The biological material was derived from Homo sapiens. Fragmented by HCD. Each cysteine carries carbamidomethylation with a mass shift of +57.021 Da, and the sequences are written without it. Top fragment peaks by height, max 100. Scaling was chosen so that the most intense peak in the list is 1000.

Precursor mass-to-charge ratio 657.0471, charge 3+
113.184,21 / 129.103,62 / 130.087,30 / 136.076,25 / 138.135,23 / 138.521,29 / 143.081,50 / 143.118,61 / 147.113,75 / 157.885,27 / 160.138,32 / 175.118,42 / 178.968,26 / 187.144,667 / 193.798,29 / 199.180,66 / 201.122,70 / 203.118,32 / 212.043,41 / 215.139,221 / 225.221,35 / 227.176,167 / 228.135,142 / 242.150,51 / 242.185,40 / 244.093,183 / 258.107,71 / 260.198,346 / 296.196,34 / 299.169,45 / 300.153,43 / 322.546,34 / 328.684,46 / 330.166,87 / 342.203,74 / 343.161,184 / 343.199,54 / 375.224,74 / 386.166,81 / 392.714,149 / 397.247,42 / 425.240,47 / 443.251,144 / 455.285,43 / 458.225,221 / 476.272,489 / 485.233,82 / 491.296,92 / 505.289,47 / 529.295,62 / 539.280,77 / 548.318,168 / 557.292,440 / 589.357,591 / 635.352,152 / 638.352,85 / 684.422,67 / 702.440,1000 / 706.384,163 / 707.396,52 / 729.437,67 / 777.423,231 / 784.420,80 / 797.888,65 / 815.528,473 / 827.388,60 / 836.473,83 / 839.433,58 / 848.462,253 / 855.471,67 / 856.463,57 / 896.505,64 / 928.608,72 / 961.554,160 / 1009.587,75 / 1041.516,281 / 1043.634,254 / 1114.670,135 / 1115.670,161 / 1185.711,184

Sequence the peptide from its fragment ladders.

Precursor neutral mass is 1968.119 Da (m/z 657.0471, charge state 3+).

y ions read from the C-terminal end; the starting point is water plus a proton (19.018):
y1 147.113: +128.095 = K
y2 260.198: +113.085 = L/I
y3 375.224: +115.026 = D
y4 476.272: +101.048 = T
y5 589.357: +113.085 = L/I
y6 702.440: +113.083 = L/I
y7 815.528: +113.088 = L/I
y8 928.608: +113.080 = L/I
y9 1043.634: +115.026 = D
y10 1114.670: +71.036 = A
y11 1185.711: +71.041 = A
End of the y ladder to MH+: 783.42 = a stretch of undetermined residues

Beginning at a proton (1.007), read the b ions from the N-terminus:
b2 215.139: +214.132 = possibly L/I + T (order not shown)
b3 343.199: +128.060 = Q
b4 458.225: +115.026 = D
b5 557.292: +99.067 = V
b7 784.420: +227.128 = possibly A + R, or L/I + N, or Q + V (order not shown)
b ion 1041.516: +257.096 = possibly C(+57.02) + P, or E + Q (order not shown)

What the steps support is {214.132}QDV{227.128}AADLLLLTDLK; they leave the rest open. Mass does not tell L from I, so L stands for either.

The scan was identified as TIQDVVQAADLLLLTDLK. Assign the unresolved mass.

- TI: calculated 214.132, observed 214.132
- VQ: calculated 227.127, observed 227.128
Peptide mass: 1968.114 Da (calculated).

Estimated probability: 99%
Assignments: 129.103: y1-H2O; 130.087: y1-NH3; 143.081: AA internal; 147.113: y1; 187.144: a2; 199.180: LL-CO internal; 215.139: b2; 227.176: LL internal; 228.135: VQ internal; 242.150: IQ internal; 242.185: y2-H2O; 244.093: QD internal; 258.107: AAD internal; 260.198: y2; 299.169: VQA internal; 300.153: ADL internal; 330.166: LTD internal; 342.203: DLL internal; 343.161: QDV internal; 343.199: b3; 375.224: y3; 386.166: QAAD internal; 443.251: LLTD internal; 455.285: DLLL internal; 458.225: b4; 476.272: y4; 529.295: a5; 539.280: b5-H2O; 557.292: b5; 589.357: y5; 638.352: b6-H2O; 684.422: y6-H2O; 702.440: y6; 784.420: b7; 815.528: y7; 928.608: y8; 1041.516: b10; 1043.634: y9; 1114.670: y10; 1115.670: y10 13C; 1185.711: y11